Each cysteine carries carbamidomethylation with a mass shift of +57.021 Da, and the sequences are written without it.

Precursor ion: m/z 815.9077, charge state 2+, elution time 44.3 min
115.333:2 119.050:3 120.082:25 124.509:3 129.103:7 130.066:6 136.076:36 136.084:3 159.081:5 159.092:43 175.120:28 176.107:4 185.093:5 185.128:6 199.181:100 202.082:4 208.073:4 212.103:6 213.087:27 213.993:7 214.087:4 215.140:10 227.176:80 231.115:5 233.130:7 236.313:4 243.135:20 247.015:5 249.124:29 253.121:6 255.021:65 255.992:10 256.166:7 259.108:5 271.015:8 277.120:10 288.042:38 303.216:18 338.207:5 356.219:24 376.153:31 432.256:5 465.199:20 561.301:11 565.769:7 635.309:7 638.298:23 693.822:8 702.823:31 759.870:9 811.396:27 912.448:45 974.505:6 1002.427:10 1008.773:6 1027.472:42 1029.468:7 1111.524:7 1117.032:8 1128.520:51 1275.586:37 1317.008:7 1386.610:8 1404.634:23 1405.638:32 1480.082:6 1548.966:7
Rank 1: LLEFTDTSYEEKR
Probability correct: 99%
Mods: none
Molecular formula: C72H111N17O26
Explained intensity: 64%
Protein match: Glutathione S-transferase Mu 3 (GSTM3, P21266)
Species: Homo sapiens
Neutral mass: 1629.801 Da
Order not fixed by the main ion series: S8-Y9
Matched peaks: 175.120 -> y1, 303.216 -> y2, 432.256 -> y3, 561.301 -> y4, 811.396 -> y6, 912.448 -> y7, 1027.472 -> y8, 1128.520 -> y9, 1275.586 -> y10, 638.298 -> y10++, 1404.634 -> y11, 702.823 -> y11++, 227.176 -> b2, 356.219 -> b3, 1386.610 -> y11-H2O, 338.207 -> b3-H2O, 199.181 -> a2, 215.140 -> int(LE-CO), 231.115 -> int(FT-H2O), 243.135 -> int(LE), 249.124 -> int(FT), 259.108 -> int(EF-H2O), 277.120 -> int(EF), 465.199 -> int(FTDT), 120.082 -> immonium F, 136.076 -> immonium Y, 1405.638 -> y11 13C

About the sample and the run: Material from Homo sapiens was analysed. Frag. method: HCD.